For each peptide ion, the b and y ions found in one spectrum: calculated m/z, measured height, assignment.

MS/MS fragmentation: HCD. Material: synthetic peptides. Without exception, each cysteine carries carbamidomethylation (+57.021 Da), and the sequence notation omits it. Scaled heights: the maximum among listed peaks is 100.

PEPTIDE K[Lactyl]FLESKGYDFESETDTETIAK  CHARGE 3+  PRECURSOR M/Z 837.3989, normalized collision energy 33
mass_to_charge=147.113; y=100; annotation=y1
mass_to_charge=218.150; y=57; annotation=y2
mass_to_charge=331.234; y=39; annotation=y3
mass_to_charge=348.192; y=34; annotation=b2
mass_to_charge=432.282; y=51; annotation=y4
mass_to_charge=461.276; y=26; annotation=b3
mass_to_charge=561.324; y=79; annotation=y5

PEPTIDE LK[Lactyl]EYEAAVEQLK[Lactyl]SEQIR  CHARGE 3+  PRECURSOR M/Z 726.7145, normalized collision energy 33
mass_to_charge=175.119; y=31; annotation=y1
mass_to_charge=288.203; y=10; annotation=y2
mass_to_charge=314.207; y=19; annotation=b2
mass_to_charge=368.182; y=2; annotation=b5++
mass_to_charge=403.700; y=6; annotation=b6++
mass_to_charge=416.262; y=16; annotation=y3
mass_to_charge=416.730; y=6; annotation=y6++
mass_to_charge=439.219; y=9; annotation=b7++
mass_to_charge=443.250; y=17; annotation=b3
mass_to_charge=473.272; y=7; annotation=y7++
mass_to_charge=488.753; y=3; annotation=b8++
mass_to_charge=545.304; y=20; annotation=y4
mass_to_charge=606.313; y=4; annotation=b4
mass_to_charge=632.336; y=100; annotation=y5
mass_to_charge=735.356; y=12; annotation=b5
mass_to_charge=806.393; y=22; annotation=b6
mass_to_charge=832.452; y=96; annotation=y6
mass_to_charge=877.430; y=44; annotation=b7
mass_to_charge=945.536; y=53; annotation=y7
mass_to_charge=976.499; y=14; annotation=b8
mass_to_charge=1073.595; y=27; annotation=y8
mass_to_charge=1105.541; y=4; annotation=b9
mass_to_charge=1202.638; y=30; annotation=y9
mass_to_charge=1233.600; y=4; annotation=b10
mass_to_charge=1301.706; y=6; annotation=y10
mass_to_charge=1346.684; y=3; annotation=b11
mass_to_charge=1372.743; y=2; annotation=y11

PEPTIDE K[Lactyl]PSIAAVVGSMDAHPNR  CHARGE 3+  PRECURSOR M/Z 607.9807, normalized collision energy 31
mass_to_charge=175.119; y=48; annotation=y1
mass_to_charge=193.108; y=1; annotation=b3++
mass_to_charge=193.611; y=2; annotation=y3++
mass_to_charge=262.140; y=18; annotation=y4++
mass_to_charge=289.162; y=1; annotation=y2
mass_to_charge=297.659; y=13; annotation=y5++
mass_to_charge=298.176; y=85; annotation=b2
mass_to_charge=320.687; y=1; annotation=b6++
mass_to_charge=355.172; y=7; annotation=y6++
mass_to_charge=370.221; y=4; annotation=b7++
mass_to_charge=385.208; y=49; annotation=b3
mass_to_charge=386.215; y=100; annotation=y3
mass_to_charge=419.755; y=7; annotation=b8++
mass_to_charge=420.693; y=4; annotation=y7++
mass_to_charge=448.266; y=9; annotation=b9++
mass_to_charge=464.209; y=6; annotation=y8++
mass_to_charge=492.719; y=20; annotation=y9++
mass_to_charge=498.292; y=7; annotation=b4
mass_to_charge=523.274; y=44; annotation=y4
mass_to_charge=542.254; y=32; annotation=y10++
mass_to_charge=569.329; y=22; annotation=b5
mass_to_charge=591.788; y=11; annotation=y11++
mass_to_charge=594.311; y=38; annotation=y5
mass_to_charge=614.816; y=2; annotation=b12++
mass_to_charge=627.306; y=13; annotation=y12++
mass_to_charge=640.366; y=29; annotation=b6
mass_to_charge=662.825; y=34; annotation=y13++
mass_to_charge=709.338; y=37; annotation=y6
mass_to_charge=718.864; y=1; annotation=b14++
mass_to_charge=719.367; y=25; annotation=y14++
mass_to_charge=739.435; y=29; annotation=b7
mass_to_charge=762.883; y=9; annotation=y15++
mass_to_charge=767.390; y=1; annotation=b15++
mass_to_charge=811.409; y=18; annotation=y16++
mass_to_charge=838.503; y=8; annotation=b8
mass_to_charge=840.378; y=26; annotation=y7
mass_to_charge=895.525; y=3; annotation=b9
mass_to_charge=927.410; y=21; annotation=y8
mass_to_charge=982.557; y=4; annotation=b10
mass_to_charge=984.432; y=67; annotation=y9
mass_to_charge=1083.500; y=41; annotation=y10
mass_to_charge=1182.568; y=9; annotation=y11
mass_to_charge=1228.624; y=3; annotation=b12
mass_to_charge=1253.606; y=4; annotation=y12
mass_to_charge=1324.643; y=3; annotation=y13

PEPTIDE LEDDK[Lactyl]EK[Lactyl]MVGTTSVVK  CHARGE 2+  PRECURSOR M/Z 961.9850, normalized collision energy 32
mass_to_charge=147.113; y=31; annotation=y1
mass_to_charge=243.134; y=25; annotation=b2
mass_to_charge=246.181; y=35; annotation=y2
mass_to_charge=345.250; y=5; annotation=y3
mass_to_charge=432.282; y=17; annotation=y4
mass_to_charge=473.188; y=13; annotation=b4
mass_to_charge=533.329; y=17; annotation=y5
mass_to_charge=634.377; y=8; annotation=y6
mass_to_charge=645.300; y=3; annotation=b10++
mass_to_charge=673.304; y=17; annotation=b5
mass_to_charge=691.398; y=100; annotation=y7
mass_to_charge=695.824; y=4; annotation=b11++
mass_to_charge=783.408; y=4; annotation=y13++
mass_to_charge=790.467; y=42; annotation=y8
mass_to_charge=802.346; y=14; annotation=b6
mass_to_charge=905.443; y=5; annotation=y15++
mass_to_charge=921.507; y=62; annotation=y9
mass_to_charge=1002.463; y=2; annotation=b7
mass_to_charge=1121.623; y=40; annotation=y10
mass_to_charge=1250.666; y=33; annotation=y11
mass_to_charge=1450.782; y=2; annotation=y12
mass_to_charge=1565.809; y=2; annotation=y13
mass_to_charge=1680.836; y=15; annotation=y14

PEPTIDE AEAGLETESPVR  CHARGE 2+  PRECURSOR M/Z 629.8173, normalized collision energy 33
mass_to_charge=175.119; y=18; annotation=y1
mass_to_charge=274.187; y=1; annotation=y2
mass_to_charge=371.240; y=17; annotation=y3
mass_to_charge=458.272; y=41; annotation=y4
mass_to_charge=587.315; y=18; annotation=y5
mass_to_charge=688.362; y=70; annotation=y6
mass_to_charge=817.405; y=100; annotation=y7
mass_to_charge=930.489; y=16; annotation=y8
mass_to_charge=987.511; y=33; annotation=y9

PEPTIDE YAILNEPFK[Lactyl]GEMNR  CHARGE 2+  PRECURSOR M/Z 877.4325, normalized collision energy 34
mass_to_charge=175.119; y=11; annotation=y1
mass_to_charge=235.108; y=39; annotation=b2
mass_to_charge=289.162; y=3; annotation=y2
mass_to_charge=348.192; y=21; annotation=b3
mass_to_charge=420.202; y=6; annotation=y3
mass_to_charge=525.755; y=10; annotation=y8++
mass_to_charge=549.245; y=3; annotation=y4
mass_to_charge=603.314; y=2; annotation=b10++
mass_to_charge=606.266; y=17; annotation=y5
mass_to_charge=801.414; y=4; annotation=b7
mass_to_charge=806.383; y=11; annotation=y6
mass_to_charge=953.451; y=7; annotation=y7
mass_to_charge=1050.504; y=100; annotation=y8
mass_to_charge=1179.546; y=20; annotation=y9
mass_to_charge=1293.589; y=46; annotation=y10
mass_to_charge=1406.673; y=23; annotation=y11
mass_to_charge=1519.757; y=3; annotation=y12

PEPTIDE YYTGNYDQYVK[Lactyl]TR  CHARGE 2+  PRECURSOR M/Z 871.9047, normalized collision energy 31
mass_to_charge=175.119; y=56; annotation=y1
mass_to_charge=276.167; y=49; annotation=y2
mass_to_charge=327.134; y=73; annotation=b2
mass_to_charge=428.182; y=18; annotation=b3
mass_to_charge=476.283; y=91; annotation=y3
mass_to_charge=485.203; y=3; annotation=b4
mass_to_charge=491.254; y=1; annotation=y7++
mass_to_charge=572.785; y=1; annotation=y8++
mass_to_charge=575.351; y=53; annotation=y4
mass_to_charge=599.246; y=7; annotation=b5
mass_to_charge=629.807; y=1; annotation=y9++
mass_to_charge=734.325; y=6; annotation=b11++
mass_to_charge=738.414; y=60; annotation=y5
mass_to_charge=762.309; y=4; annotation=b6
mass_to_charge=866.473; y=67; annotation=y6
mass_to_charge=877.336; y=1; annotation=b7
mass_to_charge=981.500; y=100; annotation=y7
mass_to_charge=1005.395; y=4; annotation=b8
mass_to_charge=1144.563; y=55; annotation=y8
mass_to_charge=1258.606; y=19; annotation=y9
mass_to_charge=1315.628; y=67; annotation=y10
mass_to_charge=1416.675; y=49; annotation=y11
mass_to_charge=1467.643; y=1; annotation=b11
mass_to_charge=1568.690; y=1; annotation=b12
mass_to_charge=1579.739; y=3; annotation=y12

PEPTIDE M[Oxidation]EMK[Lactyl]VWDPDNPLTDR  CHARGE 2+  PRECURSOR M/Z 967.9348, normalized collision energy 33
mass_to_charge=175.119; y=16; annotation=y1
mass_to_charge=277.085; y=29; annotation=b2
mass_to_charge=290.146; y=2; annotation=y2
mass_to_charge=391.194; y=4; annotation=y3
mass_to_charge=408.126; y=35; annotation=b3
mass_to_charge=504.278; y=1; annotation=y4
mass_to_charge=601.330; y=13; annotation=y5
mass_to_charge=608.242; y=19; annotation=b4
mass_to_charge=707.310; y=5; annotation=b5
mass_to_charge=715.373; y=31; annotation=y6
mass_to_charge=830.400; y=3; annotation=y7
mass_to_charge=893.390; y=1; annotation=b6
mass_to_charge=927.453; y=100; annotation=y8
mass_to_charge=1008.417; y=1; annotation=b7
mass_to_charge=1042.480; y=22; annotation=y9
mass_to_charge=1228.559; y=43; annotation=y10
mass_to_charge=1327.628; y=23; annotation=y11
mass_to_charge=1527.744; y=7; annotation=y12
mass_to_charge=1658.784; y=2; annotation=y13

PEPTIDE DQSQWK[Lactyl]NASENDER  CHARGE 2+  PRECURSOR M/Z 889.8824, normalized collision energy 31
mass_to_charge=175.119; y=100; annotation=y1
mass_to_charge=244.093; y=29; annotation=b2
mass_to_charge=304.162; y=31; annotation=y2
mass_to_charge=331.125; y=6; annotation=b3
mass_to_charge=419.188; y=3; annotation=y3
mass_to_charge=459.183; y=6; annotation=b4
mass_to_charge=533.231; y=8; annotation=y4
mass_to_charge=645.263; y=9; annotation=b5
mass_to_charge=662.274; y=11; annotation=y5
mass_to_charge=749.306; y=21; annotation=y6
mass_to_charge=820.343; y=21; annotation=y7
mass_to_charge=934.386; y=40; annotation=y8
mass_to_charge=1030.459; y=2; annotation=b8
mass_to_charge=1117.491; y=3; annotation=b9
mass_to_charge=1134.502; y=34; annotation=y9
mass_to_charge=1320.582; y=11; annotation=y10
mass_to_charge=1448.640; y=3; annotation=y11
mass_to_charge=1535.672; y=2; annotation=y12